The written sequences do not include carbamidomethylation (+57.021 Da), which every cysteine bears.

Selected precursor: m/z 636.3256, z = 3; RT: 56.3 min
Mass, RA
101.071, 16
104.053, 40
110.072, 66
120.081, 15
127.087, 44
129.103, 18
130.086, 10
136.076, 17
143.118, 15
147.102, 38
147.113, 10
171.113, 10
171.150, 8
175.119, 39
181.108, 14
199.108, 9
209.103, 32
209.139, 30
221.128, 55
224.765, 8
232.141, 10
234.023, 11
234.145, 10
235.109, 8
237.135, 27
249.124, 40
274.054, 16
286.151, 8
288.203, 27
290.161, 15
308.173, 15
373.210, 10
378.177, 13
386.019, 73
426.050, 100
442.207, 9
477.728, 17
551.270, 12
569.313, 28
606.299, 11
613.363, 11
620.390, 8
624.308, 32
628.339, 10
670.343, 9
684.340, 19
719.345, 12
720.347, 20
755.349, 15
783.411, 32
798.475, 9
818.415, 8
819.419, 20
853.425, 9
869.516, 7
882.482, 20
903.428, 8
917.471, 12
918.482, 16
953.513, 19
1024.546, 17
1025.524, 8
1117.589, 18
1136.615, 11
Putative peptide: HVAATSGMQAAVVDSHLGR (99%)
Mods: none; Chemical formula: C79H131N27O26S; Precursor mass error: +3.7 ppm; Matched intensity: 38%; Bond coverage: 12 of 18; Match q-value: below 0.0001; From protein: Uncharacterized protein (CHLRE_01g018750v5, A0A2K3E5X0); Protein's organism: Chlamydomonas reinhardtii
Matched peaks: imm. Q at 101.071, imm. M at 104.053, imm. H at 110.072, y1 at 175.119, a2 at 209.139, y2 at 232.141, b2 at 237.135, b3-H2O at 290.161, b3 at 308.173, b8++ at 378.177, b9++ at 442.207, b10++ at 477.728, y5 at 569.313, b7-H2O at 606.299, b7 at 624.308, y6 at 684.340, b8 at 755.349, y7 at 783.411, y8 at 882.482, y9 at 953.513, y10 at 1024.546

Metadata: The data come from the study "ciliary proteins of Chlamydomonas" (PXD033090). The sample is from Chlamydomonas reinhardtii. The proteins were cleaved with trypsin. Spectra were recorded on Q Exactive HF using HCD fragmentation.